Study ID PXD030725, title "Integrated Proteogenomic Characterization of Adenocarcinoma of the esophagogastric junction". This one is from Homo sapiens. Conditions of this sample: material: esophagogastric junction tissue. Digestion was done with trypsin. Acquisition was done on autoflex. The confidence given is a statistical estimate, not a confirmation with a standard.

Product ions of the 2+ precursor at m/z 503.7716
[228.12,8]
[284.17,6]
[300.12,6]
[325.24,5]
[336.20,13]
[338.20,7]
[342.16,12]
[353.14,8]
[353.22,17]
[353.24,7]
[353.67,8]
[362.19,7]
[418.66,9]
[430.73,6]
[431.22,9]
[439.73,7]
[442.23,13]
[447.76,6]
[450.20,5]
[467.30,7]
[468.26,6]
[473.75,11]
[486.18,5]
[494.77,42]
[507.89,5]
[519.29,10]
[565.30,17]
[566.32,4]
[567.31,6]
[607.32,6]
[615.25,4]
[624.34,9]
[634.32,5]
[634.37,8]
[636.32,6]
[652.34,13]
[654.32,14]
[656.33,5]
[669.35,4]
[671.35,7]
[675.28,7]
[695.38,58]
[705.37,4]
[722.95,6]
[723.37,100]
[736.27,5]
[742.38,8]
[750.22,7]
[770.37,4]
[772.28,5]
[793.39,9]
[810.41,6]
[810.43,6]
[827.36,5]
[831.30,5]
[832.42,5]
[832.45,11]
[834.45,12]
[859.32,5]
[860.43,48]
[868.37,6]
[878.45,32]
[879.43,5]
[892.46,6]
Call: PVRPDSAHK
Match confidence: 0.99
PTMs: none; Elemental formula: C43H71N15O13; Calculated monoisotopic mass: 1005.5356 Da; Precursor error: -6.9 ppm; Intensity explained: 59%; Backbone bonds with an ion: 6 of 8; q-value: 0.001; From protein: Palladin (PALLD, Q8WX93)
Matched peaks: y2 = 284.17, y4 = 442.23, y6 = 654.32, y7 = 810.41, b3 = 353.22, b5 = 565.30, b6 = 652.34, b7 = 723.37, b7++ = 362.19, b8 = 860.43, b8++ = 430.73, y6-H2O = 636.32, y7-NH3 = 793.39, y8-NH3 = 892.46, b3-NH3 = 336.20, b6-H2O = 634.32, b7-H2O = 705.37, b7-NH3++ = 353.67, a3 = 325.24, a6 = 624.34, a7 = 695.38, p-H2O++ = 494.77, internal PDS = 300.12, internal VRPD = 468.26